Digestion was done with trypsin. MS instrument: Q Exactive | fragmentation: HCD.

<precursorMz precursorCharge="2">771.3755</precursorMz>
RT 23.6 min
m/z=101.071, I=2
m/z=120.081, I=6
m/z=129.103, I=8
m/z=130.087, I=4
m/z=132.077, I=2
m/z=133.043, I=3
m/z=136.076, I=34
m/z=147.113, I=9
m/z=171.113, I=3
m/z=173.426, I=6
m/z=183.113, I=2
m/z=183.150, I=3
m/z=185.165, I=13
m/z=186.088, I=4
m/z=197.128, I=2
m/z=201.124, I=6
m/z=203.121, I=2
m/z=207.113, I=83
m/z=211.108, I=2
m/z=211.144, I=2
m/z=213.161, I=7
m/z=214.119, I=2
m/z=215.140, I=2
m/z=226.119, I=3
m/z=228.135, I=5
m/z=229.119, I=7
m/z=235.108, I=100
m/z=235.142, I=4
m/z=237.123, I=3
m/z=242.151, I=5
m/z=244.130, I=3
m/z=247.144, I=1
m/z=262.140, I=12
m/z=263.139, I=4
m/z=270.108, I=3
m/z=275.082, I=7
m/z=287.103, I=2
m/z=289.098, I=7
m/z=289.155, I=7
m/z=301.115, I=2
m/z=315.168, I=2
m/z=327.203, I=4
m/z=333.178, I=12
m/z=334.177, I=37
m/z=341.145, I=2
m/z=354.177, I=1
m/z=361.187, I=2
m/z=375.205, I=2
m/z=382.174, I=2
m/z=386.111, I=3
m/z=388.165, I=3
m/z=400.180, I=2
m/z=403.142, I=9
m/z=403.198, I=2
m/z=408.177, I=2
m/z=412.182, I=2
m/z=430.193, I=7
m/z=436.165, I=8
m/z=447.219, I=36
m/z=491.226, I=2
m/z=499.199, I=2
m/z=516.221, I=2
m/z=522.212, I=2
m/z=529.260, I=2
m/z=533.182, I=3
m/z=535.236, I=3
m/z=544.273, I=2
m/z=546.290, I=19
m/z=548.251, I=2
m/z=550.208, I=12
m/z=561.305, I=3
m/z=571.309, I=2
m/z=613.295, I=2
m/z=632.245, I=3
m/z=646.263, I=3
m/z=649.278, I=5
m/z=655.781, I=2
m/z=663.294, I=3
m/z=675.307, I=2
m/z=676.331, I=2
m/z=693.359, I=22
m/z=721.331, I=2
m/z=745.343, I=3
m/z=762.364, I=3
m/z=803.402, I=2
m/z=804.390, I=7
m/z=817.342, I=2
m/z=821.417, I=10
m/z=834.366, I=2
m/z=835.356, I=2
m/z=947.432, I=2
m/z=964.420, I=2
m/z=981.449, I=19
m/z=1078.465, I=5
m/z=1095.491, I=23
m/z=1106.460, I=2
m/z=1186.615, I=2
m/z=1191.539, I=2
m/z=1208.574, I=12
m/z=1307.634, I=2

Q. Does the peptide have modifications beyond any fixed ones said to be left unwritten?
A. Yes, report carbamidomethylation on C6.

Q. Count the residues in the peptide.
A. The peptide has 13 residues.

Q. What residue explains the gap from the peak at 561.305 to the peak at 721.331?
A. Measured gap 160.026 versus residue mass 160.031: a match to cysteine (C) with carbamidomethylation.

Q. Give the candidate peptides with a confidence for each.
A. AYVLNC[Carbamidomethyl]QFVNADK
Chance of being right: 0.99

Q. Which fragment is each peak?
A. 101.07 immonium Q, 120.08 immonium F, 129.10 y1-H2O, 130.09 y1-NH3, 133.04 immonium C(cam), 136.08 immonium Y, 147.11 y1, 185.17 int. VL-CO, 186.09 int. NA, 207.11 a2, 213.16 int. VL, 214.12 int. VN, 228.14 int. LN, 235.11 b2, 244.13 y2-H2O, 247.14 int. FV, 262.14 y2, 263.14 int. YV, 275.08 int. NC[Carbamidomethyl], 289.10 int. C[Carbamidomethyl]Q, 301.12 int. NAD, 315.17 y3-H2O, 327.20 int. VLN, 333.18 y3, 334.18 b3, 361.19 int. FVN, 375.21 int. QFV, 388.17 int. LNC[Carbamidomethyl], 400.18 int. VNAD, 403.14 int. NC[Carbamidomethyl]Q, 430.19 y4-NH3, 436.17 int. C[Carbamidomethyl]QF, 447.22 y4, 491.23 y8^2+, 516.22 int. LNC[Carbamidomethyl]Q, 529.26 y5-NH3, 535.24 int. C[Carbamidomethyl]QFV, 544.27 b5-NH3, 546.29 y5, 548.25 y9^2+, 550.21 int. NC[Carbamidomethyl]QF, 561.31 b5, 676.33 y6-NH3, 693.36 y6, 721.33 b6, 762.36 p-H2O^2+, 803.40 y7-H2O, 804.39 y7-NH3, 821.42 y7, 964.42 y8-NH3, 981.45 y8, 1078.47 y9-NH3, 1095.49 y9, 1208.57 y10, 1307.63 y11

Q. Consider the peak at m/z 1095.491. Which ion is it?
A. The ion observed at m/z 1095.491 is y9. It represents the last 9 residues (NCQFVNADK), charge 1+.

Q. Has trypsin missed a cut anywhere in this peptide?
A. No missed sites.

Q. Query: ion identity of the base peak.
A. Peak m/z 235.108 -> b2: the first 2 residues (AY), charge 1+.

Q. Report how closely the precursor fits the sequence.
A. Referenced to the computed m/z of 771.3745, the error is +1.3 ppm.